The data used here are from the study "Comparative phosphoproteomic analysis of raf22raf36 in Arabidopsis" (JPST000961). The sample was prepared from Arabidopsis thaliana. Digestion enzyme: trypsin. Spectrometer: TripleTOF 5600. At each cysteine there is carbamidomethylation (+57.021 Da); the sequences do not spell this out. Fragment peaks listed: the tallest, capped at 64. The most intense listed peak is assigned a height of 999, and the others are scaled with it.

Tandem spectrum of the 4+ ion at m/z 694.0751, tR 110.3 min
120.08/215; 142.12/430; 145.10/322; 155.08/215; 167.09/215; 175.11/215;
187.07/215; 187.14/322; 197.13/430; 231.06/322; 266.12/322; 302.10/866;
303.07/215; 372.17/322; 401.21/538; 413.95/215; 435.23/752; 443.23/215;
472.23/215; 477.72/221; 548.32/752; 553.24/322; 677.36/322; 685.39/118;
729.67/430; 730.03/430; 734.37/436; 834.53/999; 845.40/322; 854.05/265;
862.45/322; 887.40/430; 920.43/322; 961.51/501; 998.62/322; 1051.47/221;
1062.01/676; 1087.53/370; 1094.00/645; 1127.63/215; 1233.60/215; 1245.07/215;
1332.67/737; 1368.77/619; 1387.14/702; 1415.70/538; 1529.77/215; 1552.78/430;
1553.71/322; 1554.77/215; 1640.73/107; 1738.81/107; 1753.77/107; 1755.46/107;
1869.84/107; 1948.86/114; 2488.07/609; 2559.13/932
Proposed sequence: ITADDAPGETWHM[Oxidation]VFSHQGEIPYR [probable]
Monoisotopic mass: 2772.2602 Da; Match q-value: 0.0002; Residues the ladder does not order: D5-A6, P7-M13, F15-H17, Q18-G19, P22-R24
Marked peaks: 2559.13: y22, 302.10: int(ADD), 435.23: y3, 548.32: y4, 1332.67: y11, 1387.14: precursor^2, 1062.01: y18-64^2, 1094.00: y18^2, 2488.07: y21, 401.21: b4, 1415.70: y12-64, 197.13: b2-18, 729.67: y18^3, 887.40: y23^3, 187.14: a2, 677.36: y5, 845.40: y7-17, 862.45: y7, 120.08: F immonium, 1233.60: y10